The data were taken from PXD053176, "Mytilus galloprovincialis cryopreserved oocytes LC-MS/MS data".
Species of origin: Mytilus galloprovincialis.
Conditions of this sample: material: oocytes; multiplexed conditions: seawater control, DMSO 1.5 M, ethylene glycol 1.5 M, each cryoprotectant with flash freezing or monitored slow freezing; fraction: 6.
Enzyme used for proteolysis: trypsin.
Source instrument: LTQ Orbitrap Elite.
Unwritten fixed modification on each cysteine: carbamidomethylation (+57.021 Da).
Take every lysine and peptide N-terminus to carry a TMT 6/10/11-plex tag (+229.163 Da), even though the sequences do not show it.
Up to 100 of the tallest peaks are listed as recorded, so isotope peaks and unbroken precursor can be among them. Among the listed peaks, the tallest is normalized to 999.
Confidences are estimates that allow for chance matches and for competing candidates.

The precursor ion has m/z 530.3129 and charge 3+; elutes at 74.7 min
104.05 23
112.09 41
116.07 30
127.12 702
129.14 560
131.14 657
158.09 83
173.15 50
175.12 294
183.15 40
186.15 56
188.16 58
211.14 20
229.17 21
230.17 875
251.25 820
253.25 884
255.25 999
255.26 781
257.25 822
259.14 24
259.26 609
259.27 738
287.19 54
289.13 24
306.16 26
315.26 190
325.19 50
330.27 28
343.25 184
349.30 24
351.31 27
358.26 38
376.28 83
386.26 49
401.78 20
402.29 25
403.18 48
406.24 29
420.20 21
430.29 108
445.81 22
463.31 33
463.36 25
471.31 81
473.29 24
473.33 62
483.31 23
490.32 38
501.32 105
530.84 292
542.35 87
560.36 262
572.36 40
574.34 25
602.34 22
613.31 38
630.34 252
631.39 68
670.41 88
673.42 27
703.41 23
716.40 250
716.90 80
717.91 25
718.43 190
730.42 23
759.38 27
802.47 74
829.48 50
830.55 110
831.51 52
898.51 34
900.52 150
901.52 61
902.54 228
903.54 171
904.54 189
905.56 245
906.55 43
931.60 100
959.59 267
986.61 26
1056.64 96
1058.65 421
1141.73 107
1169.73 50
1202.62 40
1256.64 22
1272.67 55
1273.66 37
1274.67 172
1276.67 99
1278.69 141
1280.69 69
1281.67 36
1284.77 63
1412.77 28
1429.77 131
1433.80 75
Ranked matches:
  GVSKEPINMR | 90%
Precursor error: -0.2 ppm; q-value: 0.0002; Residues whose order the peaks leave open: none
Peak labels: cleaved tag (230.17) | tag reporter (127.12) | tag reporter (131.14) | tag reporter (129.14) | y1 (175.12) | b5 (959.59) | y5 (630.34) | b4 (830.55) | a7 (1141.73) | a5 (931.60) | b6 (1056.64) | y1-NH3 (158.09) | b1 (287.19) | b7 (1169.73) | b2 (386.26) | y3-NH3 (403.18) | imm(R-NH3) (112.09) | y5-NH3 (613.31) | a2 (358.26) | y6 (759.38) | y2 (306.16) | b3 (473.29) | y2-NH3 (289.13) | imm(M) (104.05) | y8^2 (602.34) | y3 (420.20)